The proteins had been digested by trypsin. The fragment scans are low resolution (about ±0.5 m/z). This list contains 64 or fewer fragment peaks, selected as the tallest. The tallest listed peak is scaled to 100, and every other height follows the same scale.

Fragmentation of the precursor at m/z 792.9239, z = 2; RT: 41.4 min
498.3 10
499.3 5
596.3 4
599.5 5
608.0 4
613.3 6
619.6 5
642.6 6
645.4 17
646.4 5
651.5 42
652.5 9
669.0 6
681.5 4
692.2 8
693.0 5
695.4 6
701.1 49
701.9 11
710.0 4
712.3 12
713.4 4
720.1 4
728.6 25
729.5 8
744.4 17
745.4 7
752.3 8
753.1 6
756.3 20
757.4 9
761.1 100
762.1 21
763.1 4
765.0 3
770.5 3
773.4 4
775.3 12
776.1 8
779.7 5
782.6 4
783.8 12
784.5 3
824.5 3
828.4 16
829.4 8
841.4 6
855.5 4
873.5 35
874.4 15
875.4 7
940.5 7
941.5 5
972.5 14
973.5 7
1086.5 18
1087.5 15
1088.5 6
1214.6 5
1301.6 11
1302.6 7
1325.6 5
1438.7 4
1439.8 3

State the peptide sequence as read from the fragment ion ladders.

The precursor sits at m/z 792.9239 with charge 2+, so the neutral mass is 1583.833 Da.

y ladder, read from the C-terminal end, beginning with water plus a proton (19.018):
y 498.3: +479.3 = a gap that this step does not resolve
y 645.4: +147.1 = a gap consistent with F, or M(+15.99)
y 744.4: +99.0 = V
y 873.5: +129.1 = E
y 972.5: +99.0 = V
y 1086.5: +114.0 = N
y 1214.6: +128.1 = K/Q
y 1301.6: +87.0 = S
What remains between the final y ion and the whole peptide (MH+)? 283.2 = a gap consistent with P + W

b series read N-terminus first; origin at a proton (1.007):
b 499.3: +498.3 = a gap that this step does not resolve
b 613.3: +114.0 = N
b 712.3: +99.0 = V
b 841.4: +129.1 = E
b 940.5: +99.1 = V
b 1325.6: +385.1 = a gap that this step does not resolve
b 1438.7: +113.1 = L/I
From the last b ion to the whole peptide (MH+, less water): 128.1 = K/Q

The complement of y 498.3 lies 238.1 from b 1325.6: a gap consistent with H + T

What the steps support is [gap 283.2]S(K/Q)NVEV[gap 147.1][gap 238.1]L(K/Q); they leave the rest open. L is written for L/I.

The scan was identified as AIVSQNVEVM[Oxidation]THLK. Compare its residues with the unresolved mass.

283.2 Da is AIV, whose residues add up to 283.190.
147.1 Da is M[Oxidation], whose residues add up to 147.035.
238.1 Da is TH, whose residues add up to 238.107.
Peptide mass: 1583.834 Da (calculated).

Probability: 99%
Fragment ions: {"701.1": "y12^2", "651.5": "y11^2", "873.5": "y7", "1086.5": "y9", "645.4": "y5", "744.4": "y6", "874.4": "y7 iso1", "972.5": "y8", "712.3": "b7", "783.8": "parent-18^2", "1301.6": "y11", "498.3": "y4", "745.4": "y6 iso1", "973.5": "y8 iso1", "940.5": "b9", "1302.6": "y11 iso1", "695.4": "b7-17", "613.3": "b6", "841.4": "b8", "499.3": "b5", "1214.6": "y10", "646.4": "y5 iso1", "941.5": "b9 iso1", "1325.6": "b12", "1438.7": "b13", "596.3": "b6-17", "713.4": "b7 iso1", "1439.8": "b13 iso1", "824.5": "b8-17"}